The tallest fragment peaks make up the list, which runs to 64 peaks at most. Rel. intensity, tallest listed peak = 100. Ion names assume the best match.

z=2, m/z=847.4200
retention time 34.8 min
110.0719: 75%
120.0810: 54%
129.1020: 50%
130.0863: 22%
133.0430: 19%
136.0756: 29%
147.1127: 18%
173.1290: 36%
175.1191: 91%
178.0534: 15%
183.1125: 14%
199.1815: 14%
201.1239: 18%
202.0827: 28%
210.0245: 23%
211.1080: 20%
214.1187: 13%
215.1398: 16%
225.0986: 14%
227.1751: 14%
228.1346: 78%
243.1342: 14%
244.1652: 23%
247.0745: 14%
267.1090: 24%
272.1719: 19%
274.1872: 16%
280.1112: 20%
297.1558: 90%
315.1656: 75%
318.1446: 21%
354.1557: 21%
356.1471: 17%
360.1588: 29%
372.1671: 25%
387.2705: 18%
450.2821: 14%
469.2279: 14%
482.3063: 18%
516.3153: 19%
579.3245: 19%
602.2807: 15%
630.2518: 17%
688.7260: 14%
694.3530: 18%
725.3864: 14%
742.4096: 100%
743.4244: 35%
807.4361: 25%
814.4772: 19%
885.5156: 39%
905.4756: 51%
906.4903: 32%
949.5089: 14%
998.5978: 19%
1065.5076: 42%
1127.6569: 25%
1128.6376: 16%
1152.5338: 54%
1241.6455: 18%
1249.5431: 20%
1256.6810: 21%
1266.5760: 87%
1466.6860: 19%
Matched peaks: y1+ = 175.12, y2+ = 274.19, y3+ = 387.27, y4+ = 516.32, y6+ = 742.41, y7+ = 905.48, y8+ = 1065.51, y9+ = 1152.53, y10+ = 1266.58, y12+ = 1466.69, b2+ = 228.13, b3+ = 315.17, y6-NH3+ = 725.39, y10-NH3+ = 1249.54, b2-NH3+ = 211.11, b3-H2O+ = 297.16, int(SI-CO) = 173.13, int(SI-H2O) = 183.11, int(SI) = 201.12, int(NS) = 202.08, int(EI-CO) = 215.14, int(EI) = 243.13, int(PEE) = 356.15, int(PEEI) = 469.23, C(cam) immonium = 133.04, Y immonium = 136.08
Peptide: INSINSC[Carbamidomethyl]YPEEIVR
Estimated confidence: 0.90
Modifications: carbamidomethylation on C7
Calculated mass: 1692.8141 Da
Bonds covered: 11 of 13
Protein match: Sperm-associated antigen 6 (SPAG6, O75602)
Residues: 474-487
Protein's organism: Homo sapiens
Stretches of unproven order: I1-N2, P9-E10

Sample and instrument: The sample originates from Homo sapiens. Fragmentation mode: HCD.